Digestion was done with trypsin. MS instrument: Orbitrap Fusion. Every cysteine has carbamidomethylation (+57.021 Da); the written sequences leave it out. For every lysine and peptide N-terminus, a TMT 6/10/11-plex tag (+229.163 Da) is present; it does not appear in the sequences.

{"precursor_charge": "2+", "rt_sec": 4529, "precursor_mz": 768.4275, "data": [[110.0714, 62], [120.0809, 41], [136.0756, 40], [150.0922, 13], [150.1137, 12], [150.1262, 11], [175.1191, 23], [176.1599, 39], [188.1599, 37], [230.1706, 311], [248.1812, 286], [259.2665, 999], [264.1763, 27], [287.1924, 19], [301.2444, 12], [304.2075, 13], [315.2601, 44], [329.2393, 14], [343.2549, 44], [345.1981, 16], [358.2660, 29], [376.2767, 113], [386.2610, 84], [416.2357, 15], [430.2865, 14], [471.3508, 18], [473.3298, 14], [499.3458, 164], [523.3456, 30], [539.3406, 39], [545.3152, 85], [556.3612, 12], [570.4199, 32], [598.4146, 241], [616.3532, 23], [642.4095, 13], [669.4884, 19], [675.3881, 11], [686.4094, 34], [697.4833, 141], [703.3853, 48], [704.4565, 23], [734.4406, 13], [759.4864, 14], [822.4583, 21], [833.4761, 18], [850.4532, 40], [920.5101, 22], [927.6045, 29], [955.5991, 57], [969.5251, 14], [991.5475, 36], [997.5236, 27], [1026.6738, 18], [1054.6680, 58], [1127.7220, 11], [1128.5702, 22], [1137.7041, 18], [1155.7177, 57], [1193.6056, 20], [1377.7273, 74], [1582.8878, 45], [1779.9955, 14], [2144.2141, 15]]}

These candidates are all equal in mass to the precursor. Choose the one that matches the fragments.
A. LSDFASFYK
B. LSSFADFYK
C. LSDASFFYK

Result: C, LSDASFFYK. For the b and y ions, the match counts are 10 for A, 8 for B and 14 for C.

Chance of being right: 99%
Annotation: imm(F) = 120.08; imm(Y) = 136.08; tag ion = 230.17; a1 = 315.26; b1 = 343.25; y1-H2O = 358.27; y1 = 376.28; b2 = 430.29; y2 = 539.34; b3 = 545.32; b4 = 616.35; a5 = 675.39; y3 = 686.41; b5 = 703.39; a6 = 822.46; y4 = 833.48; b6 = 850.45; y5 = 920.51; a7 = 969.53; y6 = 991.55; b7 = 997.52; y8 = 1193.61